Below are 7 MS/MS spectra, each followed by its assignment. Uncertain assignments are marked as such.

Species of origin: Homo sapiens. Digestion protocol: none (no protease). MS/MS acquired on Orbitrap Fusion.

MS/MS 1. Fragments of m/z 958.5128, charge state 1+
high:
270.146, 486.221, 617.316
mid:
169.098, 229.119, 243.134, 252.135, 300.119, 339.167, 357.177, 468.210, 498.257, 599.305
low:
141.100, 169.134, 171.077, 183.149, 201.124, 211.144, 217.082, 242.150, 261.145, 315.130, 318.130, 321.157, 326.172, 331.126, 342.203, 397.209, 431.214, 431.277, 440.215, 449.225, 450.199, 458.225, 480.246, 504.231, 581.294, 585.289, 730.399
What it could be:
1) VEIPATSEI [0.80]
2) VEIQDLEL [0.10]
3) DLQEVIEL [0.05]
Peak identities under the best match: a2 201.124, b2 229.119, y2-H2O 243.134, int PAT-H2O 252.135, y2 261.145, int PAT 270.146, int TSE-H2O 300.119, int TSE 318.130, b3 342.203, int PATS 357.177, y4-H2O 431.214, y4 449.225, int PATSE 486.221, y6-H2O 599.305, y6 617.316, y7 730.399

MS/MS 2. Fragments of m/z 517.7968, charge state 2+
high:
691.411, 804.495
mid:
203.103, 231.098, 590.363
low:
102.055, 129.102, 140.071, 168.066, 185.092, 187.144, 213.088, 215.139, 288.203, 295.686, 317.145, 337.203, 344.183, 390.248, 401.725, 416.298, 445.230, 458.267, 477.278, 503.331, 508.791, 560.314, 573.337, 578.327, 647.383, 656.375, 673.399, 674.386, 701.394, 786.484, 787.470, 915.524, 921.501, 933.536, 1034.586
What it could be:
1) TEITSSKRI [0.99]
PTMs: none
Elemental formula: C43H79N13O16
Matched intensity: 88%
Organism: Homo sapiens
Residues whose order the peaks leave open: R8-I9
Peak identities: imm. E 102.055, int IT-CO 187.144, a2 203.103, b2-H2O 213.088, int IT 215.139, b2 231.098, y2 288.203, y5++ 295.686, y6-H2O++ 337.203, b3 344.183, y3 416.298, b4 445.230, y8-H2O++ 458.267, y4 503.331, prec-H2O++ 508.791, y5-NH3 573.337, y5 590.363, y6-H2O 673.399, y6-NH3 674.386, y6 691.411, y7-H2O 786.484, y7-NH3 787.470, y7 804.495, y8-H2O 915.524, y8 933.536, prec 1034.586

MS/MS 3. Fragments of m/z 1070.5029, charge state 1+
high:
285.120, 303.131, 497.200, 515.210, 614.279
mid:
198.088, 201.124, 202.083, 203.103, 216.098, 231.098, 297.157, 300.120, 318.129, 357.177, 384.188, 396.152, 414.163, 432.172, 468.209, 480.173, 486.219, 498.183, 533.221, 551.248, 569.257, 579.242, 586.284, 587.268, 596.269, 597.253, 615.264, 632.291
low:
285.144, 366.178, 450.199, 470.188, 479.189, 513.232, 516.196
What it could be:
1) TESNTVFSSV [0.99]
PTMs: none
Elemental formula: C45H71N11O19
Matched intensity: 44%
Organism: Homo sapiens
Residues whose order the peaks leave open: T1-E2, F7-V10
Peak identities: a2 203.103, b2 231.098, int SNT-H2O 285.120, int SNT 303.131, b3 318.129, b4 432.172, b5-H2O 515.210, b5-NH3 516.196, b5 533.221, b6-H2O 614.279, b6-NH3 615.264, b6 632.291

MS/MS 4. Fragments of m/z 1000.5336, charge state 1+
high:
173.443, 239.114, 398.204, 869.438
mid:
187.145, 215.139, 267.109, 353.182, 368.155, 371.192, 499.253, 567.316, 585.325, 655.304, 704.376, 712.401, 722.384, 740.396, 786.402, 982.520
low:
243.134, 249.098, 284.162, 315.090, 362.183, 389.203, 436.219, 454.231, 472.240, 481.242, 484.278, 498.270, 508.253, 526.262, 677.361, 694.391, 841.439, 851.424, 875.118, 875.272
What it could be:
1) TISSLTHEL [0.99]
PTMs: none
Elemental formula: C43H73N11O16
Matched intensity: 70%
Organism: Homo sapiens
Residues whose order the peaks leave open: T1-I2
Peak identities: a2 187.145, b2 215.139, int TH 239.114, y2-H2O 243.134, int HE-H2O 249.098, int HE 267.109, int THE 368.155, b4-H2O 371.192, b4 389.203, y3 398.204, y4-H2O 481.242, b5-H2O 484.278, y4 499.253, b6-H2O 585.325, a7 712.401, b7-H2O 722.384, b7 740.396, y7 786.402, a8 841.439, b8-H2O 851.424, b8 869.438, prec-H2O 982.520

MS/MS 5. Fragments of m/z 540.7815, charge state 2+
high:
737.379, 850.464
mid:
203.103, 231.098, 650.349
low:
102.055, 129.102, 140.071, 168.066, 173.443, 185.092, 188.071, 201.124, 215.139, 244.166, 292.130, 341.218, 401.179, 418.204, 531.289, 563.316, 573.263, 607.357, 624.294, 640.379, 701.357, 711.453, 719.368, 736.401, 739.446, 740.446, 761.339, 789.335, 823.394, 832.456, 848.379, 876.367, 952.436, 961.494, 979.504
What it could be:
1) TEISSSRTSI [0.99]
PTMs: none
Elemental formula: C43H77N13O19
Matched intensity: 77%
Organism: Homo sapiens
Residues whose order the peaks leave open: S6-I10
Peak identities: imm. E 102.055, y2-H2O 201.124, a2 203.103, b2 231.098, int SSSR 418.204, y5 563.316, y6 650.349, y7-H2O 719.368, y7 737.379, y8-H2O 832.456, y8 850.464, y9-H2O 961.494, y9 979.504

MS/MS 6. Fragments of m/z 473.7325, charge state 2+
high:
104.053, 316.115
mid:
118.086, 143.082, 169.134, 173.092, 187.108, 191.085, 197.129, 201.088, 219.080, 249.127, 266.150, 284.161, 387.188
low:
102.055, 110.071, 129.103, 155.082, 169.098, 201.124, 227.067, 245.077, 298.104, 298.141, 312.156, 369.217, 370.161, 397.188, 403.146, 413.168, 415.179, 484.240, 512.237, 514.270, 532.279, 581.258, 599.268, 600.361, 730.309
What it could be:
1) AEDVPVSMV [0.98]
PTMs: none
Elemental formula: C40H67N9O15S
Matched intensity: 85%
Organism: Homo sapiens
Residues whose order the peaks leave open: A1-E2, V6-S7
Peak identities: imm. E 102.055, imm. M 104.053, y1 118.086, int VS-H2O 169.098, int VP-CO 169.134, a2 173.092, int VS 187.108, int SM-CO 191.085, int VP 197.129, b2 201.088, int SM 219.080, int ED-H2O 227.067, int ED 245.077, y2 249.127, int PVS-H2O 266.150, int PVS 284.161, b3-H2O 298.104, int DVP 312.156, b3 316.115, a4 387.188, b4 415.179, a5 484.240, b5 512.237, y5-H2O 514.270, y5 532.279

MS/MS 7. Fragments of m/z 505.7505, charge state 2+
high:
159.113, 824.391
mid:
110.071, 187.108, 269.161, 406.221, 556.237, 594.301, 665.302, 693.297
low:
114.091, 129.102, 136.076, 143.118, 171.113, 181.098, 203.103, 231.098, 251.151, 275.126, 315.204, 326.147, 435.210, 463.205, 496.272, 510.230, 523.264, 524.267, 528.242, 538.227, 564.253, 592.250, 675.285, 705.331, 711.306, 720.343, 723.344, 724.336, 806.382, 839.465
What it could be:
1) SVTESTHHL [0.99]
PTMs: none
Elemental formula: C42H67N13O16
Matched intensity: 68%
Organism: Homo sapiens
Residues whose order the peaks leave open: S1-V2, S5-T6, H8-L9
Peak identities: imm. H 110.071, y1-H2O 114.091, a2 159.113, b2 187.108, int TE-CO 203.103, int TE 231.098, y2-H2O 251.151, y2 269.161, int HH 275.126, int STH 326.147, y3 406.221, int STHH 463.205, y5 594.301, y6-H2O 705.331, y6 723.344, y7-H2O 806.382, y7 824.391